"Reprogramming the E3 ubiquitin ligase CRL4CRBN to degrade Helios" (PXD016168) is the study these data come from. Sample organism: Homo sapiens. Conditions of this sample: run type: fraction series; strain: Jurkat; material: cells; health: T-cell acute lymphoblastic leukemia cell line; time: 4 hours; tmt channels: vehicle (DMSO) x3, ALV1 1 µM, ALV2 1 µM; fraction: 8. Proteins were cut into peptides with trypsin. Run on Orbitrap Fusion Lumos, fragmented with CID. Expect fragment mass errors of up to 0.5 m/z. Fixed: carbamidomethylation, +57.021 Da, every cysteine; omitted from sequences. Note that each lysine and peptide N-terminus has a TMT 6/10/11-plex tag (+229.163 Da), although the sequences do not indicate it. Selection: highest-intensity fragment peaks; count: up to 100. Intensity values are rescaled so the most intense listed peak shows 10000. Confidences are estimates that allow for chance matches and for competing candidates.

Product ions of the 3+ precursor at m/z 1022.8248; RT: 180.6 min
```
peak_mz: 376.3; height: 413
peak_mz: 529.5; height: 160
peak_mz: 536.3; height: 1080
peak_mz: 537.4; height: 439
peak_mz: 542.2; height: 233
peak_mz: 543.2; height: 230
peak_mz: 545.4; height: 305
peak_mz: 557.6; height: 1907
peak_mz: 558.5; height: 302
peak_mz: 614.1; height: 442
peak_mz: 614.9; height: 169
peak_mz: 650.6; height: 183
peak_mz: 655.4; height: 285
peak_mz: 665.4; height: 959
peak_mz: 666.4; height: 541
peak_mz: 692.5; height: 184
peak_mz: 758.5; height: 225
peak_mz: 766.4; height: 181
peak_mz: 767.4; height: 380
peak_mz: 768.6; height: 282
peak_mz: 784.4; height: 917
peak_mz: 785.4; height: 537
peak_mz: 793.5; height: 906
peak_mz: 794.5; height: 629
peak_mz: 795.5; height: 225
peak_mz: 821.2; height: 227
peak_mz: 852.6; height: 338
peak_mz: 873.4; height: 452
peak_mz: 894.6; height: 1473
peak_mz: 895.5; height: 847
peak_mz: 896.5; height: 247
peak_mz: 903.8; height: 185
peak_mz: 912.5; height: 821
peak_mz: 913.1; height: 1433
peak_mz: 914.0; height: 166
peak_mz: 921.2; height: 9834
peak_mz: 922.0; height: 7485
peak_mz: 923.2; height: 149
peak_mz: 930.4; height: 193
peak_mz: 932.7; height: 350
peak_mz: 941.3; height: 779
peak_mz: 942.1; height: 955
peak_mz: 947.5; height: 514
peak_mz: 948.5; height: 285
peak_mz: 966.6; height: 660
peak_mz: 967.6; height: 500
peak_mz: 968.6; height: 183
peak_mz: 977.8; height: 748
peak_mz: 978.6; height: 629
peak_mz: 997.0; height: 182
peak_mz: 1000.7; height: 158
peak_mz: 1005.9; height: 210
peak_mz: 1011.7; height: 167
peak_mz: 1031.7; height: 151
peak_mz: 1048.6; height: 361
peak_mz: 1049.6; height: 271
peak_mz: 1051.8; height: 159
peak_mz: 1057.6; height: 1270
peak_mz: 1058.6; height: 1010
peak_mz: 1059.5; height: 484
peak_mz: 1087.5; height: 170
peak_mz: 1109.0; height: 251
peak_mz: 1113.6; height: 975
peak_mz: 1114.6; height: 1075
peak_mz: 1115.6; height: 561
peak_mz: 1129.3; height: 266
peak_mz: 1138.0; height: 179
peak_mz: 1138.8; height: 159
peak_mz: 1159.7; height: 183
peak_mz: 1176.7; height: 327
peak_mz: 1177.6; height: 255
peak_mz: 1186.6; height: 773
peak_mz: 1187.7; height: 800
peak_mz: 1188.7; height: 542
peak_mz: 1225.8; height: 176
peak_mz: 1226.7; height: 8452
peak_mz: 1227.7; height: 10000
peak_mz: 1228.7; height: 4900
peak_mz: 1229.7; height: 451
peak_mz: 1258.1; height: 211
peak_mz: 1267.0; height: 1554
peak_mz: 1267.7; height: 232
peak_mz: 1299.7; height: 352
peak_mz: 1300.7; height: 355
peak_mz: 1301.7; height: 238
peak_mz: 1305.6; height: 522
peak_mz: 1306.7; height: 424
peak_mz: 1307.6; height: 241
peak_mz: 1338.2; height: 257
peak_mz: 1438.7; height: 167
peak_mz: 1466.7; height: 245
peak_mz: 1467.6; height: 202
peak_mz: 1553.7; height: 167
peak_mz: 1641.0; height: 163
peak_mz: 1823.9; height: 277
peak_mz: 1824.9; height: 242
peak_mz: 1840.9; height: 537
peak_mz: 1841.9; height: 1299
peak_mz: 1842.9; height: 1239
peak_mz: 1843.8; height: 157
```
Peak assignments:
376.3,y1 +K
536.3,y2 +C
665.4,y3 +E
793.5,y4 +Q
894.6,y5 +T
1057.6,y6 +Y
1186.6,y7 +E
1299.7,y8 +L
1840.9,y13
921.2,y13 2+
977.8,y14 2+ +I
545.4,b3 +TVD
852.6,b5 +FC
966.6,b6 +N
1113.6,b7 +F
557.6,b7 2+
1226.7,b8 +I
1823.9,y13-NH3
1305.6,b9-H2O
537.4,y2 isotope
666.4,y3 isotope
895.5,y5 isotope
967.6,b6 isotope
1058.6,y6 isotope
1300.7,y8 isotope
1824.9,y13-NH3 isotope
Best match: TVDFCNFIPDNSQLEYTQECK [99%]
Theoretical neutral mass: 3065.4516 Da
Precursor mass error: +0.3 ppm
Intensity explained: 42%
Bonds covered: 13 of 20
Protein's organism: Homo sapiens
Measured neutral mass: 3065.453 Da
Residues whose order the peaks leave open: T1-D3, F4-C5, P9-Q13